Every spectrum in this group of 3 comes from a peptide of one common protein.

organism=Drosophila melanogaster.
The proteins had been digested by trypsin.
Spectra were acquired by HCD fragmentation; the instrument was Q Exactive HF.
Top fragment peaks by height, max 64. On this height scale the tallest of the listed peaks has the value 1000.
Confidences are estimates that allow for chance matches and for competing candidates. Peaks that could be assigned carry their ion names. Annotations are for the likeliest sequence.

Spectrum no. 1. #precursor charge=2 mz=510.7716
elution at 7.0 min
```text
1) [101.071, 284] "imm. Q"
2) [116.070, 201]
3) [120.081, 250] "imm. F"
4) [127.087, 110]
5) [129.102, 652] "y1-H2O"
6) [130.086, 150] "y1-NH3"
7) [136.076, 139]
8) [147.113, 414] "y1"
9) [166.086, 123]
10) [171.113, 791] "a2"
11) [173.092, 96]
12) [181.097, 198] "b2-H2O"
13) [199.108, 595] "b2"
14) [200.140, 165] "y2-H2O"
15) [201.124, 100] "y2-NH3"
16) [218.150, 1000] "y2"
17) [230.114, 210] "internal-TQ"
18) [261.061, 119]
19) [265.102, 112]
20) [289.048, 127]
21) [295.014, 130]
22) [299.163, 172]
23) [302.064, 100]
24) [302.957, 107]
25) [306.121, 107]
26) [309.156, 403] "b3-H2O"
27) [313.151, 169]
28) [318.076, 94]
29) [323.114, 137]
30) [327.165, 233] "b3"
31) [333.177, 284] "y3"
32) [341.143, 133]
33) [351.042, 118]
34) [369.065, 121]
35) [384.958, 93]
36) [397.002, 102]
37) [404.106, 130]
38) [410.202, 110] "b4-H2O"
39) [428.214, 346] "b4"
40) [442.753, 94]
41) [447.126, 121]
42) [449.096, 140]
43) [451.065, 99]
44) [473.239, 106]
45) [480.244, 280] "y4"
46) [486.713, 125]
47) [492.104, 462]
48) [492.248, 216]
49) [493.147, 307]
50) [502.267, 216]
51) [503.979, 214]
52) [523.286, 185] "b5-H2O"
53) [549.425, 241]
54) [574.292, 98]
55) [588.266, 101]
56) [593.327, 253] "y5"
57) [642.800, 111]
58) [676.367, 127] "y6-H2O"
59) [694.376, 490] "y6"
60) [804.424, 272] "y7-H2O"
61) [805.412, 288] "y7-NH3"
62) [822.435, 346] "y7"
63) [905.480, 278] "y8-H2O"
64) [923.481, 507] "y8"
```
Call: PTQTIFDAK (prob. 99%)

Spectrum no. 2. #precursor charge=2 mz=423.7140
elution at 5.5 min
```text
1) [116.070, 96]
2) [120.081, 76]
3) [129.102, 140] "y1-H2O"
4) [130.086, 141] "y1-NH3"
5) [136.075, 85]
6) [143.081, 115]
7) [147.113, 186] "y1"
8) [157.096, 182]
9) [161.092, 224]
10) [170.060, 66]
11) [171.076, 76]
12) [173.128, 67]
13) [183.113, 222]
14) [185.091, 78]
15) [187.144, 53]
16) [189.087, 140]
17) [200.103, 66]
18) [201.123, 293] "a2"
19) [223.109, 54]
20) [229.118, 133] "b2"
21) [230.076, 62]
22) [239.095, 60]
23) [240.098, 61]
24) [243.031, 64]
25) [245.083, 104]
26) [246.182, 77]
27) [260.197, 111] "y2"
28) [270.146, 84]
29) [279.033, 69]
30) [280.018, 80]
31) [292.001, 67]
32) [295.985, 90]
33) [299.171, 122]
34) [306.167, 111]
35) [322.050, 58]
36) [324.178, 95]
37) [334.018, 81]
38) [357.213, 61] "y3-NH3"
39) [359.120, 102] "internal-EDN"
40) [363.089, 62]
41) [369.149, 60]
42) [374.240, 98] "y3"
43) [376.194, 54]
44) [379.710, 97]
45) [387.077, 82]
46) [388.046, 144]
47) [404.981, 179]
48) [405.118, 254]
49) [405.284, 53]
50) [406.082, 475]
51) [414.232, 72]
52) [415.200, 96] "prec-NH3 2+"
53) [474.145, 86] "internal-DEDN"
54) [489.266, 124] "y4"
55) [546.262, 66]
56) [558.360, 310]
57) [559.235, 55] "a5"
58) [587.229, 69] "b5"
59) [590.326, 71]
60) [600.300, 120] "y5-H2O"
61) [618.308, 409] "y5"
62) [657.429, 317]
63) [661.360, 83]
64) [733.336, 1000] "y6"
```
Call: LDEDNLK (prob. 99%)

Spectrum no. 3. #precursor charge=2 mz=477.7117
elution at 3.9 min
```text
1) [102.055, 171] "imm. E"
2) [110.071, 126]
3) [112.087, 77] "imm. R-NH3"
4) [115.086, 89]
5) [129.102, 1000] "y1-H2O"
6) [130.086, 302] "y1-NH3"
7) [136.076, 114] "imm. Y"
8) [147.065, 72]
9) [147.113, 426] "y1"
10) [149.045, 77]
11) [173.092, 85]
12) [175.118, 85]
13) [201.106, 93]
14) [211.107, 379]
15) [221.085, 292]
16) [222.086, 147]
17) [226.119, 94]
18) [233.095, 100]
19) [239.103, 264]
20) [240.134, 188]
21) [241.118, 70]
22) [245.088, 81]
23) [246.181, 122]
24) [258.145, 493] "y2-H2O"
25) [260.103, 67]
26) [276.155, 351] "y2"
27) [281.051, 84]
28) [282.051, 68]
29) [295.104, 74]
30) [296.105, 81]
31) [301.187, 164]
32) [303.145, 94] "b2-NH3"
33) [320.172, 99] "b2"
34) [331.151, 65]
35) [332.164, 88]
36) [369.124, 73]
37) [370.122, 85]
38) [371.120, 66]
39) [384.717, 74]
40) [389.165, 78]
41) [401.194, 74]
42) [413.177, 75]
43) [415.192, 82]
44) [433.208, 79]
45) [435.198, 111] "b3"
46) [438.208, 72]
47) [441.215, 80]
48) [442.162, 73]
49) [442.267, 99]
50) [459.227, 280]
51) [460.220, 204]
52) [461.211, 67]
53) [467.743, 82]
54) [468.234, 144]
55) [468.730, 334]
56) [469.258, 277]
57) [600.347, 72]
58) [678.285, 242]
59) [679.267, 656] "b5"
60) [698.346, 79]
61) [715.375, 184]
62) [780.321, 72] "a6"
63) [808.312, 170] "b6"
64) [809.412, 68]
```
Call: YRN[Deamidated]EDEK (prob. 95%)

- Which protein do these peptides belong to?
  Heat shock 70 kDa protein cognate 4 (Hsc70-4, P11147).

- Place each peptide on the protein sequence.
  PTQTIFDAK (63-71), YRNEDEK (525-531), LDEDNLK (553-559).

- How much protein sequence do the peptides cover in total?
  23 of the 651 residues, or 4%.